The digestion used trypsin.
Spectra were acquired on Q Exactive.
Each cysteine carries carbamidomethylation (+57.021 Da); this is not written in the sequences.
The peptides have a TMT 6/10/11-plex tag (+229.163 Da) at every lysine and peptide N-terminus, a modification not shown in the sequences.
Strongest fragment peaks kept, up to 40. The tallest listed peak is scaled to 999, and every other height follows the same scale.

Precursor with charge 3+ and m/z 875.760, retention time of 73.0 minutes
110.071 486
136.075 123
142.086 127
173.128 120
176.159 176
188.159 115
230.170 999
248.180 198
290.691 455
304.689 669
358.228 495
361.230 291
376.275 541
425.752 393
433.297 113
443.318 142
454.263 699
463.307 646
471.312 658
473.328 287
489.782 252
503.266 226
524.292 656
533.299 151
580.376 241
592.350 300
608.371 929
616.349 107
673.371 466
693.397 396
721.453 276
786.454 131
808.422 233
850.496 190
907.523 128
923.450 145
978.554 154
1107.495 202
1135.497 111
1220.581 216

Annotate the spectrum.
{"Imm-H": 110.071, "whole tag": 230.170, "b3++": 304.689, "b1": 358.228, "b4++": 361.230, "y1": 376.275, "b5++": 425.752, "a2": 443.318, "b6++": 454.263, "y2": 463.307, "b2": 471.312, "b7++": 489.782, "b8-H2O++": 524.292, "b8++": 533.299, "a3": 580.376, "y3": 592.350, "b3": 608.371, "y4": 693.397, "b4": 721.453, "y5": 808.422, "b5": 850.496, "b6": 907.523, "y6": 923.450, "b7": 978.554, "y8-H3PO4": 1107.495, "y9-H3PO4": 1220.581}

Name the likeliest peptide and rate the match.
QLHLEGASLELS(+79.97)DDDTESK (95%)

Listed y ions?
y1, y2, y3, y4, y5 and y6.